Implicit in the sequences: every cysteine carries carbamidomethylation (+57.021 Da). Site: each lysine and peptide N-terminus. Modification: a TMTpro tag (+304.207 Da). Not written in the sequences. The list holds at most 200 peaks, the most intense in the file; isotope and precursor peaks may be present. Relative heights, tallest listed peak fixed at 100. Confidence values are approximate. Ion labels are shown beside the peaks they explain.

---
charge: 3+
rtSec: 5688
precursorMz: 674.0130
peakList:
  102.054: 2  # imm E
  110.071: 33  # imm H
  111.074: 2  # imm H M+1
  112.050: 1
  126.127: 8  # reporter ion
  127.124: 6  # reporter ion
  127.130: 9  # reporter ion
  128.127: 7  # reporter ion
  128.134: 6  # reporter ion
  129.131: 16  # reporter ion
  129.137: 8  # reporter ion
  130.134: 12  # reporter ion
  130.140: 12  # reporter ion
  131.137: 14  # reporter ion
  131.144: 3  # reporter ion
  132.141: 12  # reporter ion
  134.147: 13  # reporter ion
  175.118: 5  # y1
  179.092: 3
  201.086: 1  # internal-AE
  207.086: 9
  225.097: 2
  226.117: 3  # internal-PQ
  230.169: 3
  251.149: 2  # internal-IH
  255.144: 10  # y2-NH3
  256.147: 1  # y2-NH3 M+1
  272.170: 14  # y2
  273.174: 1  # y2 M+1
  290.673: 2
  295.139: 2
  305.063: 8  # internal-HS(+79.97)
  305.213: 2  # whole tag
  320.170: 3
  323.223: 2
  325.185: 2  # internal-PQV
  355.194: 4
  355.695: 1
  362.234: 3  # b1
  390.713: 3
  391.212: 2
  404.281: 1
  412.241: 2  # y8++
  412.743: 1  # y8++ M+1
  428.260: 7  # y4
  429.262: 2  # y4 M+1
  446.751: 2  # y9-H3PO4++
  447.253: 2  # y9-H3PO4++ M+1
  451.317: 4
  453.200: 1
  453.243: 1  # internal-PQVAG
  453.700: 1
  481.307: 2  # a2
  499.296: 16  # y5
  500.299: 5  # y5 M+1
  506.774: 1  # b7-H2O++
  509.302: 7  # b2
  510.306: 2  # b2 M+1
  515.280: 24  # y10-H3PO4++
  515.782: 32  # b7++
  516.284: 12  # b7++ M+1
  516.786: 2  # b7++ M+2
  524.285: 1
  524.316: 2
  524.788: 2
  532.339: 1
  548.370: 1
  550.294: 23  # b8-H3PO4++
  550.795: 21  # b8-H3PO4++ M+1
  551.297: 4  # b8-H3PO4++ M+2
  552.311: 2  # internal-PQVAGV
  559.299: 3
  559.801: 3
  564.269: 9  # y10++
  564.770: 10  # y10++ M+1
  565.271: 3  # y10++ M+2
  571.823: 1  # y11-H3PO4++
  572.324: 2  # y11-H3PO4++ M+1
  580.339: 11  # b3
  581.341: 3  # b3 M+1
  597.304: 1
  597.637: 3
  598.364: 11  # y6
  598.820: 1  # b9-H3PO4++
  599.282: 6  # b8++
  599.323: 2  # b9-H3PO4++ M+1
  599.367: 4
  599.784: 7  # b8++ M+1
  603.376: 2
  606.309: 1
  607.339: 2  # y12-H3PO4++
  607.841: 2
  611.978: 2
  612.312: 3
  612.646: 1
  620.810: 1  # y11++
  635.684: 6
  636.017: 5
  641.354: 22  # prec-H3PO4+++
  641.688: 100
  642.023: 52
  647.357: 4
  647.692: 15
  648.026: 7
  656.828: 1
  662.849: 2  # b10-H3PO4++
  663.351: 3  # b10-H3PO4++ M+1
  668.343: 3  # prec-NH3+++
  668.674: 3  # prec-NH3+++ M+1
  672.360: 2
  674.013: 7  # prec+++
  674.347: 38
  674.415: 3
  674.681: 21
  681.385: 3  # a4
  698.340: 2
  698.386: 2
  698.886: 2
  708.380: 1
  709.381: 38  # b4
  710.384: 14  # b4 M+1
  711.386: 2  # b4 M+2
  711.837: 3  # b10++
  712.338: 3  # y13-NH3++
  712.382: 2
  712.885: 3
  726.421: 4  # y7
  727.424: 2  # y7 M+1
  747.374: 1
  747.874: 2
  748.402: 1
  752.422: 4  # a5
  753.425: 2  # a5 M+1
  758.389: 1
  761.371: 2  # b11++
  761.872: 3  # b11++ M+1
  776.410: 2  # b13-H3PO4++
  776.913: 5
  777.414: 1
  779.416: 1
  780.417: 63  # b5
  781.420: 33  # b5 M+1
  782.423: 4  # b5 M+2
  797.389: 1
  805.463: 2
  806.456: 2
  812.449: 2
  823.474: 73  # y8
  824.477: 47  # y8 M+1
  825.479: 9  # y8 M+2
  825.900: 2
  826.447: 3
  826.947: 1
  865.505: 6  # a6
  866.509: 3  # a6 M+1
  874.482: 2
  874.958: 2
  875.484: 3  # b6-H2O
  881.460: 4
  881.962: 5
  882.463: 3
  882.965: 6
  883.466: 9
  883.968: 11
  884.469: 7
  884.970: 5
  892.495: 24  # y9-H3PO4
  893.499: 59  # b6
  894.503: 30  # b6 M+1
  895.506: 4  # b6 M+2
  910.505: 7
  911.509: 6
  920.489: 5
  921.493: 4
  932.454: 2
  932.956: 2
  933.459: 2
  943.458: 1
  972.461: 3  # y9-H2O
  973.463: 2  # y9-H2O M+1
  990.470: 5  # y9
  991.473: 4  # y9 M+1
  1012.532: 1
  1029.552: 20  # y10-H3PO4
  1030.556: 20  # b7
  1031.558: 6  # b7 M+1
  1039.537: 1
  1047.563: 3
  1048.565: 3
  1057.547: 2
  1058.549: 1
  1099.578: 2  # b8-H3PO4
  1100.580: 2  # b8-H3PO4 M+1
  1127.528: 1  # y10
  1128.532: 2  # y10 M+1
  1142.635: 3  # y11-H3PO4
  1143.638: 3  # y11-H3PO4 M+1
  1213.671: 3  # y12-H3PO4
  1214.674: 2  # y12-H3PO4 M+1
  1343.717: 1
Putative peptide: GFAEAIHS(+79.97)PQVAGVPR
Est. probability: 99%
PTMs: phosphorylation on S8
Monoisotopic mass: 2019.0264 Da
Share of listed intensity explained: 68%
Bonds covered: 14 of 15
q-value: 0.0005
Measured neutral mass: 2019.017 Da
Residues whose order the peaks leave open: G13-V14

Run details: The sample: fraction: 1. Proteolysis was carried out with trypsin. Precursor fragmentation: HCD.